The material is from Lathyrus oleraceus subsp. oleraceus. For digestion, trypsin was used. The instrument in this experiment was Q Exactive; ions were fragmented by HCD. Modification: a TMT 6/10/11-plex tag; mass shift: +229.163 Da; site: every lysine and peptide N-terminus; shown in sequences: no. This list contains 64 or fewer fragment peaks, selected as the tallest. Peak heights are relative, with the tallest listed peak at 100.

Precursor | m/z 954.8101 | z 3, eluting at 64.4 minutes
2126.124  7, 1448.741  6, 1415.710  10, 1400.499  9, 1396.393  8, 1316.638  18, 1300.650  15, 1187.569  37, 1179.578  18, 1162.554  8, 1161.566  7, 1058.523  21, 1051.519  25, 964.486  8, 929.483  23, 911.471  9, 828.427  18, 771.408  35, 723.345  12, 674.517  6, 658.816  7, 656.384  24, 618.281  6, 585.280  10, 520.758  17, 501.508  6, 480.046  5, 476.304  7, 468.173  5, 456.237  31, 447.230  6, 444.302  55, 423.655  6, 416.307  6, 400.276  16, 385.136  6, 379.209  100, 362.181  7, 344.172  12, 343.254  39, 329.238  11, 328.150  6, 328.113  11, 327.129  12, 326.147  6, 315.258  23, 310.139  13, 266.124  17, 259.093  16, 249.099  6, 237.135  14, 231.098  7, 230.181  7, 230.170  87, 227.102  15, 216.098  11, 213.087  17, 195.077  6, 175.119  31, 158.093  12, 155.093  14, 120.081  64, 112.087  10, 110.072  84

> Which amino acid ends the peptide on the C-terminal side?
Arginine (R)

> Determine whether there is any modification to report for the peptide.
Modifications to report: none.

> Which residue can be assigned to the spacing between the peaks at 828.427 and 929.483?
The spacing comes out at 101.056. That corresponds to threonine (T), residue mass 101.048.

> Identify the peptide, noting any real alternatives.
ITPDDGTEELFVHQSQIQTDGFR
Estimated probability: 99%
Next best: none found

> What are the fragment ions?
175.119 -> y1, 379.209 -> y3, 723.345 -> y6, 362.181 -> y6²⁺, 964.486 -> y8, 1051.519 -> y9, 1179.578 -> y10, 1316.638 -> y11, 658.816 -> y11²⁺, 1415.710 -> y12, 343.254 -> b1, 444.302 -> b2, 656.384 -> b4, 771.408 -> b5, 828.427 -> b6, 929.483 -> b7, 1058.523 -> b8, 1187.569 -> b9, 1300.650 -> b10, 158.093 -> y1-NH3, 1161.566 -> y10-H2O, 1162.554 -> y10-NH3, 911.471 -> b7-H2O, 315.258 -> a1, 416.307 -> a2, 213.087 -> internal PD, 216.098 -> internal QS, 231.098 -> internal TE, 237.135 -> internal VH, 259.093 -> internal EE, 266.124 -> internal HQ, 328.113 -> internal PDD, 385.136 -> internal PDDG, 110.072 -> imm(H), 112.087 -> imm(R-NH3), 120.081 -> imm(F), 230.170 -> cleaved tag

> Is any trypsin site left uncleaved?
Zero.

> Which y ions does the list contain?
y1, y3, y6, y8, y9, y10, y11 and y12.

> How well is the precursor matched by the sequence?
The mass error is +1.8 ppm, as the calculated m/z is 954.8084.

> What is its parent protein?
Uncharacterized protein (KIW84_073946, A0A9D4VQJ5, Pisum sativum), residues 21 to 43.